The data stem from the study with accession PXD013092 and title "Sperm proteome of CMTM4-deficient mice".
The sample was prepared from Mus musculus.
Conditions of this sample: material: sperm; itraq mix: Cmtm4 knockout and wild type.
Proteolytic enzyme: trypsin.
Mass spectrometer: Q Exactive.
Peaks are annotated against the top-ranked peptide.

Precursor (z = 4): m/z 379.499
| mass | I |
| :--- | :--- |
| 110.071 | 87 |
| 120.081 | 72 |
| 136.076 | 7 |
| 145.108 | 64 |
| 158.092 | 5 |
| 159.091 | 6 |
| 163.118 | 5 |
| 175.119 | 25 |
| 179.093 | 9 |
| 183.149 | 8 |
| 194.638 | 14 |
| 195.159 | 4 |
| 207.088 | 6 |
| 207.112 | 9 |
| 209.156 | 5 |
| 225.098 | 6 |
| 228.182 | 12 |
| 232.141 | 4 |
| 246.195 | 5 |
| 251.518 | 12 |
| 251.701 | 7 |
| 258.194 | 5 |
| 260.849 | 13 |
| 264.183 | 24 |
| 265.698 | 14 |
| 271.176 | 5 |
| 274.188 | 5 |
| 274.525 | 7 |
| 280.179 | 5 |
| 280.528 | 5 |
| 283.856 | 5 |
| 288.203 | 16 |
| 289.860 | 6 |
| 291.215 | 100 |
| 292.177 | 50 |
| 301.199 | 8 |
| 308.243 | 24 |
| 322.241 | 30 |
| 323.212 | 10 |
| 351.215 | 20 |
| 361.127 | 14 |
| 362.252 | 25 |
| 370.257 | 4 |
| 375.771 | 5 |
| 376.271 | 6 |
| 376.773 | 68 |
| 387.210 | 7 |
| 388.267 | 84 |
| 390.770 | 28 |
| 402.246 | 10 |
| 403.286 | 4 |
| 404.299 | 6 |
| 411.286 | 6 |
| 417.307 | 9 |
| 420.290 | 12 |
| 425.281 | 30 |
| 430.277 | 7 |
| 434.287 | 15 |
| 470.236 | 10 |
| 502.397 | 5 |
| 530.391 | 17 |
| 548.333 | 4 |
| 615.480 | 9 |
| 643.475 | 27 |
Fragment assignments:
- y1, 291.22
- y2, 388.27
- y2^2, 194.64
- b1, 417.31
- b1^2, 209.16
- b2, 530.39
- b2^2, 265.70
- b3, 643.48
- b3^2, 322.24
- b4^2, 390.77
- b4^3, 260.85
- b5^2, 434.29
- b5^3, 289.86
- y1-NH3, 274.19
- y2-H2O, 370.26
- b5-H2O^2, 425.28
- a2, 502.40
- a3, 615.48
- HS-H2O internal, 207.09
- HS internal, 225.10
- immonium H, 110.07
- immonium F, 120.08
- whole tag, 145.11
Match: (+144.10)-K(+144.10)LLHSFLPK(+144.10)
Confidence: 0.99
Monoisotopic mass: 1513.9710 Da | Backbone bonds with an ion: 7 of 8 | Neutral mass: 1513.967 Da